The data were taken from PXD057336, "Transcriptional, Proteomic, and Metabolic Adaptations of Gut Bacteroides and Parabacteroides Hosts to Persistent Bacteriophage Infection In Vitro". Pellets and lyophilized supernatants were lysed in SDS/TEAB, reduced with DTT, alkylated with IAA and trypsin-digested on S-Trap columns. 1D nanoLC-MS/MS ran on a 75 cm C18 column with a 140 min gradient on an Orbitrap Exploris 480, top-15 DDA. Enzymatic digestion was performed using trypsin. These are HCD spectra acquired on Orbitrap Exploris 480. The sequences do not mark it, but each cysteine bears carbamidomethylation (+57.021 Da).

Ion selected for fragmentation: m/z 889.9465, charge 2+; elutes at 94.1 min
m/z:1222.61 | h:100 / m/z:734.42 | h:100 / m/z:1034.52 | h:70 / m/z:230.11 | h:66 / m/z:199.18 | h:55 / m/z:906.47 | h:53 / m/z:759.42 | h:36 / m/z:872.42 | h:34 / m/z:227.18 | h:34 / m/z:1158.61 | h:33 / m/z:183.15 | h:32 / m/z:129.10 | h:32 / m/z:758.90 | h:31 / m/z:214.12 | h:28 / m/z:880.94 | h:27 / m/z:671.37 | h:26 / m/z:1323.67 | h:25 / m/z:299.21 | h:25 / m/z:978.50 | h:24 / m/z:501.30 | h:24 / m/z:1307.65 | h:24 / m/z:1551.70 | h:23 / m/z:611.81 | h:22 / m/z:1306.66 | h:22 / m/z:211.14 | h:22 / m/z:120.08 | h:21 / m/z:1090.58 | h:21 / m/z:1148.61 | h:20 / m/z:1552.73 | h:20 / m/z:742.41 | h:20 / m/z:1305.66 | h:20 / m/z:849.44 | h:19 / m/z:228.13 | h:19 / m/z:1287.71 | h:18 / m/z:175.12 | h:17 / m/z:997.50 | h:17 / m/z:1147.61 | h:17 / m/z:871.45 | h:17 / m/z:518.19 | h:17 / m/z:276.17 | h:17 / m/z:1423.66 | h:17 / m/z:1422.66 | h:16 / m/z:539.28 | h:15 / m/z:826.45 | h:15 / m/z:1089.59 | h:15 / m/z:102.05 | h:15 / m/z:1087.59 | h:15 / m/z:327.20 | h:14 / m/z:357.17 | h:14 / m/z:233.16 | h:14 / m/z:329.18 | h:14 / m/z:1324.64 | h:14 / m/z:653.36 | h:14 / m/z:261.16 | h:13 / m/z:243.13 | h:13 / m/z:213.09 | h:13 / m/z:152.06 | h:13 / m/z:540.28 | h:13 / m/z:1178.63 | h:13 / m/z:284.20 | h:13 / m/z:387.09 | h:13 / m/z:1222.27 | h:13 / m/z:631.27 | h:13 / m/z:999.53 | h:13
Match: LIEDCIQGDPTLFTR with an M+1 precursor
How sure: high
Calculated mass: 1776.8716 Da
Cleavages seen: 10 of 14
Precursor neutral mass: 1777.878 Da (M+1 peak)
Stretches of unproven order: P10-F13
Identified fragments:
- 102.05: E immonium
- 120.08: F immonium
- 175.12: y1
- 199.18: a2
- 227.18: b2
- 276.17: y2
- 518.19: int. IEDC
- 631.27: b5
- 734.42: y6
- 849.44: y7
- 872.42: b7
- 880.94: parent-NH3++
- 906.47: y8
- 1034.52: y9
- 1147.61: y10
- 1148.61: y10 M+1
- 1307.65: y11
- 1422.66: y12
- 1423.66: y12 M+1
- 1551.70: y13